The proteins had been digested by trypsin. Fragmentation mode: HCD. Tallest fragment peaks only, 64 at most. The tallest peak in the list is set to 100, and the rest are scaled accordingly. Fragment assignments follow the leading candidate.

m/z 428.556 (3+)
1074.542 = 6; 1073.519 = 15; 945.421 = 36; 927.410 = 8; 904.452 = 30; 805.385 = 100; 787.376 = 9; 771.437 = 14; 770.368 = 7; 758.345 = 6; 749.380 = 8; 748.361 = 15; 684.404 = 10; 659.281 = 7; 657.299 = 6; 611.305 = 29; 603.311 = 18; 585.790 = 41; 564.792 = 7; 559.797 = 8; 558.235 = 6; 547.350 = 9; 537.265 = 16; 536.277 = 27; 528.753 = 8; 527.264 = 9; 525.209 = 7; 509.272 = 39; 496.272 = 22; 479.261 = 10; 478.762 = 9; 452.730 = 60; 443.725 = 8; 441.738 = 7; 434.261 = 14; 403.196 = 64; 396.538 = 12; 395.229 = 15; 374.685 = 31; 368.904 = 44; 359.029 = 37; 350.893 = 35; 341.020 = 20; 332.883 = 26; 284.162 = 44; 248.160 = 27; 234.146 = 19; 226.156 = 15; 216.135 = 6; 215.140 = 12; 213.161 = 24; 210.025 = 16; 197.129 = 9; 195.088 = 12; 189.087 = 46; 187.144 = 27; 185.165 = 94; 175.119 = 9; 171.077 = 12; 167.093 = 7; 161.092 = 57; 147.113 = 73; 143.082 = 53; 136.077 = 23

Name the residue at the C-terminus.
K (lysine).

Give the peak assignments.
m/z 136.077: immonium Y
m/z 147.113: y1
m/z 395.229: y3
m/z 528.753: y8-NH3²⁺
m/z 537.265: y8²⁺
m/z 585.790: y9²⁺
m/z 927.410: y7-H2O
m/z 945.421: y7
m/z 1073.519: y8

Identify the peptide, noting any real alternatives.
IPKEEYETFK, secure, 99%

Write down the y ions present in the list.
y1, y3, y7, y8 and y9.

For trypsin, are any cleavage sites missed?
The peptide has 1, after K3.